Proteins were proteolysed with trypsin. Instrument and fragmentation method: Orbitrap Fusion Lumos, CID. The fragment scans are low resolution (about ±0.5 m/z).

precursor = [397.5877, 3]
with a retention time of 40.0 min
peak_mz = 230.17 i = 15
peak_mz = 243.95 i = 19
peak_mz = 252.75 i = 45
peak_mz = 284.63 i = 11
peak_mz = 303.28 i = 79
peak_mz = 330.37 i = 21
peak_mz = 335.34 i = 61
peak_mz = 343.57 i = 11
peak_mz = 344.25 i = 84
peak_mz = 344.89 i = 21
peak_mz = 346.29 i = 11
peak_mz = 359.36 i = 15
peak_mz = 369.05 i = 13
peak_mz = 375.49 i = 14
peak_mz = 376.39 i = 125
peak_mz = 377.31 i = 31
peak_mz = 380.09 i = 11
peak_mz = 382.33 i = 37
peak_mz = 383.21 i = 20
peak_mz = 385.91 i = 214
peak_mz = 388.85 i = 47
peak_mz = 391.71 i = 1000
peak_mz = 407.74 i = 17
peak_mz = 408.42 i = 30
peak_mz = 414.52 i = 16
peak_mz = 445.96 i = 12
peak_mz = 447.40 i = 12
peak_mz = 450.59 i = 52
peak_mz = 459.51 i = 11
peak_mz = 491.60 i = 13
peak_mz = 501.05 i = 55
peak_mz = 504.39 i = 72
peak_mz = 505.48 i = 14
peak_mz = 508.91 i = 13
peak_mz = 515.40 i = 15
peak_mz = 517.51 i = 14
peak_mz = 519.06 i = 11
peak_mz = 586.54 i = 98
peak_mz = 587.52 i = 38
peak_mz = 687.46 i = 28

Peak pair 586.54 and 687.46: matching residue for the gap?
The difference is 100.92, which corresponds to threonine (T), residue mass 101.05.

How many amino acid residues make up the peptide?
It contains 8 residues.

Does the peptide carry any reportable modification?
Yes, the peptide carries a TMT 6/10/11-plex tag on the N-terminus and a TMT 6/10/11-plex tag on K8.

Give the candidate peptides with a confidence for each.
* [+229.1629]-LATATGAK[+229.1629] - 99%

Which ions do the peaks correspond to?
m/z 252.75: y3++
m/z 303.28: y4++
m/z 335.34: b5-H2O++
m/z 344.25: b5++
m/z 376.39: y1+
m/z 377.31: y1+ iso1
m/z 391.71: prec-H2O+++
m/z 408.42: b7++
m/z 504.39: y3+
m/z 505.48: y3+ iso1
m/z 586.54: b4+
m/z 587.52: b4+ iso1
m/z 687.46: b5+

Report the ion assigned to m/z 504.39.
Identity of m/z 504.39: y3+ - the last 3 residues (GAK), charge 1+.

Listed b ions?
b4, b5 and b7.

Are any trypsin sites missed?
No missed cleavages.

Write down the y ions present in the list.
y1, y3 and y4.